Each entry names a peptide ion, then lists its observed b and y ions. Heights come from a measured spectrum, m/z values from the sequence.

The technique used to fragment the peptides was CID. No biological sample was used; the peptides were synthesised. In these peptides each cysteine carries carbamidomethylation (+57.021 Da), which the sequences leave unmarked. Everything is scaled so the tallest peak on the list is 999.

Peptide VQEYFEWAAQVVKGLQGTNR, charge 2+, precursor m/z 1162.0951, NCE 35
357.177 (20) (b3); 390.210 (10) (y3); 447.231 (120) (y4); 520.240 (30) (b4); 575.290 (150) (y5); 667.309 (30) (b5); 671.383 (30) (y13++); 688.374 (90) (y6);
745.395 (999) (y7); 764.423 (70) (y14++); 789.901 (10) (b13++); 796.351 (90) (b6); 828.944 (30) (y15++); 873.490 (789) (y8); 874.954 (390) (b15++); 902.479 (140) (y16++);
938.983 (60) (b16++); 967.494 (20) (b17++); 972.559 (719) (y9); 982.430 (130) (b7); 984.010 (170) (y17++); 1048.532 (240) (y18++); 1053.468 (200) (b8); 1071.627 (460) (y10);
1075.039 (20) (b19++); 1112.561 (100) (y19++); 1124.505 (180) (b9); 1199.686 (380) (y11); 1252.563 (140) (b10); 1270.723 (749) (y12); 1341.760 (609) (y13); 1351.632 (220) (b11);
1450.700 (110) (b12); 1527.839 (450) (y14); 1578.795 (10) (b13); 1635.817 (50) (b14); 1656.882 (140) (y15); 1748.901 (70) (b15); 1803.950 (70) (y16); 1876.959 (50) (b16)

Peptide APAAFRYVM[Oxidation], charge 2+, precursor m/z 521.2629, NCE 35
166.053 (70) (y1); 169.097 (80) (b2); 240.134 (150) (b3); 265.122 (40) (y2); 311.171 (110) (b4); 366.181 (20) (y5++); 389.206 (30) (b7++); 401.699 (30) (y6++);
428.185 (50) (y3); 437.218 (120) (y7++); 438.740 (140) (b8++); 458.240 (70) (b5); 485.744 (999) (y8++); 584.286 (210) (y4); 614.341 (60) (b6); 731.354 (450) (y5);
777.404 (70) (b7); 802.392 (310) (y6); 873.429 (350) (y7); 876.473 (320) (b8)

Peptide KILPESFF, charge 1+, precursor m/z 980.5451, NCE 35
355.270 (10) (b3); 400.187 (20) (y3); 581.366 (80) (b5); 626.282 (999) (y5); 668.398 (110) (b6); 739.366 (360) (y6); 815.466 (559) (b7); 852.450 (30) (y7)

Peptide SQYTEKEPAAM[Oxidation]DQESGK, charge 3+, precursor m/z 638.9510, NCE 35
216.098 (100) (b2); 291.166 (10) (y3); 379.161 (40) (b3); 405.669 (20) (y7++); 441.187 (40) (y8++); 480.209 (10) (b4); 517.743 (20) (b9++); 525.232 (90) (y10++);
548.267 (20) (y5); 553.262 (30) (b10++); 609.251 (10) (b5); 626.779 (50) (b11++); 653.801 (40) (y12++); 663.294 (30) (y6); 718.322 (70) (y13++); 768.846 (280) (y14++);
810.330 (40) (y7); 850.378 (999) (y15++); 866.389 (40) (b7); 881.367 (40) (y8); 1034.479 (20) (b9); 1049.457 (20) (y10)

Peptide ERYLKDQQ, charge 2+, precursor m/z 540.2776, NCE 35
275.135 (138) (y2); 286.151 (123) (b2); 345.700 (15) (b5++); 390.162 (46) (y3); 403.214 (61) (b6++); 449.214 (61) (b3); 467.243 (338) (b7++); 475.756 (999) (y7++);
518.257 (292) (y4); 562.298 (569) (b4); 631.341 (31) (y5); 690.393 (369) (b5); 794.404 (123) (y6); 805.420 (369) (b6); 933.479 (138) (b7)

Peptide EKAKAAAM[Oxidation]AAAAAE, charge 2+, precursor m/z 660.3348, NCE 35
219.098 (70) (y2); 258.145 (20) (b2); 290.135 (70) (y3); 329.182 (40) (b3); 361.172 (90) (y4); 432.209 (90) (y5); 444.734 (20) (b9++); 457.277 (40) (b4);
480.253 (50) (b10++); 496.247 (20) (y11++); 503.246 (120) (y6); 515.771 (90) (b11++); 528.314 (120) (b5); 531.766 (30) (y12++); 551.290 (609) (b12++); 586.808 (999) (b13++);
595.814 (70) (y13++); 599.351 (80) (b6); 650.281 (30) (y7); 670.388 (80) (b7); 721.319 (60) (y8); 792.356 (20) (y9); 817.424 (80) (b8); 863.393 (20) (y10);
888.461 (80) (b9); 959.498 (190) (b10); 991.488 (30) (y11); 1030.535 (170) (b11); 1062.525 (70) (y12); 1101.572 (100) (b12); 1172.609 (20) (b13)

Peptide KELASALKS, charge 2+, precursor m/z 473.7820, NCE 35
234.145 (70) (y2); 258.145 (40) (b2); 265.153 (10) (b5++); 347.229 (40) (y3); 371.229 (100) (b3); 409.735 (30) (y8++); 418.266 (30) (y4); 421.261 (70) (b8++);
442.266 (300) (b4); 505.298 (60) (y5); 529.298 (30) (b5); 576.335 (70) (y6); 600.335 (100) (b6); 689.419 (270) (y7); 713.419 (999) (b7); 818.462 (470) (y8);
841.514 (50) (b8)

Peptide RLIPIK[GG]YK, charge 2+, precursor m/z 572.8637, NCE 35
270.192 (90) (b2); 310.176 (400) (y2); 333.203 (20) (y4++); 381.729 (20) (y5++); 383.277 (999) (b3); 418.279 (50) (b6++); 438.271 (30) (y6++); 480.329 (30) (b4);
494.813 (10) (y7++); 499.811 (60) (b7++); 552.314 (340) (y3); 593.413 (529) (b5); 665.398 (40) (y4); 762.451 (669) (y5); 835.551 (849) (b6); 875.535 (80) (y6);
988.619 (100) (y7); 998.615 (500) (b7)

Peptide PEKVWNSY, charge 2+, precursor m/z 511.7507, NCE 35
182.081 (611) (y1); 227.103 (481) (b2); 269.113 (703) (y2); 320.676 (19) (b5++); 355.198 (518) (b3); 377.698 (111) (b6++); 383.156 (259) (y3); 398.703 (611) (y6++);
421.214 (870) (b7++); 454.266 (777) (b4); 569.235 (278) (y4); 640.345 (592) (b5); 668.304 (166) (y5); 754.388 (703) (b6); 796.399 (999) (y6); 841.420 (851) (b7);
925.441 (407) (y7)

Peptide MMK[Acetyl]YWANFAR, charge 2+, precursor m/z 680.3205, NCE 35
246.156 (90) (y2); 263.088 (40) (b2); 393.224 (120) (y3); 433.194 (699) (b3); 464.227 (10) (y7++); 507.267 (270) (y4); 549.280 (470) (y8++); 578.305 (490) (y5);
596.257 (260) (b4); 614.800 (170) (y9++); 764.384 (729) (y6); 782.336 (180) (b5); 853.374 (170) (b6); 927.447 (999) (y7); 967.416 (60) (b7); 1097.553 (360) (y8);
1114.485 (60) (b8); 1185.522 (70) (b9); 1228.593 (30) (y9)

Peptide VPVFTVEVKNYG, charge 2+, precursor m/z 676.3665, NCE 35
197.128 (99) (b2); 239.103 (136) (y2); 296.197 (185) (b3); 353.146 (123) (y3); 443.265 (210) (b4); 481.241 (567) (y4); 500.297 (86) (b9++); 528.772 (25) (y9++);
544.313 (284) (b5); 557.319 (148) (b10++); 578.306 (37) (y10++); 580.309 (518) (y5); 626.832 (999) (y11++); 638.850 (703) (b11++); 643.381 (296) (b6); 709.352 (555) (y6);
772.424 (617) (b7); 808.420 (456) (y7); 871.492 (654) (b8); 909.468 (617) (y8); 999.587 (321) (b9); 1056.536 (679) (y9); 1113.630 (210) (b10); 1155.604 (247) (y10);
1252.657 (49) (y11)

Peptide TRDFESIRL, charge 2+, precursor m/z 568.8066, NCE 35
258.156 (200) (b2); 373.183 (500) (b3); 488.319 (999) (y4); 503.259 (999) (b8++); 518.283 (200) (y8++); 520.251 (100) (b4); 617.362 (100) (y5); 649.294 (899) (b5);
736.326 (300) (b6); 764.430 (799) (y6); 849.410 (300) (b7); 879.457 (799) (y7)

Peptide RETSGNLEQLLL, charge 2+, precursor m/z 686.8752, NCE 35
245.186 (50) (y2); 358.270 (10) (y3); 387.199 (10) (b3); 486.329 (30) (y4); 508.244 (50) (b9++); 564.786 (719) (b10++); 615.371 (20) (y5); 621.328 (999) (b11++);
645.295 (20) (b6); 758.379 (50) (b7); 887.422 (50) (b8); 1015.480 (70) (b9); 1128.564 (150) (b10)

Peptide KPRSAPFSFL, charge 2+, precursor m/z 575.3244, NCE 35
226.155 (20) (b2); 279.170 (80) (y2); 366.202 (20) (y3); 382.256 (20) (b3); 392.727 (30) (b7++); 436.243 (150) (b8++); 469.288 (10) (b4); 509.777 (999) (b9++);
511.277 (30) (y9++); 513.271 (10) (y4); 540.325 (90) (b5); 610.324 (60) (y5); 637.378 (10) (b6); 681.361 (10) (y6); 784.446 (100) (b7); 871.478 (80) (b8);
924.494 (20) (y8); 1018.547 (20) (b9); 1021.547 (60) (y9)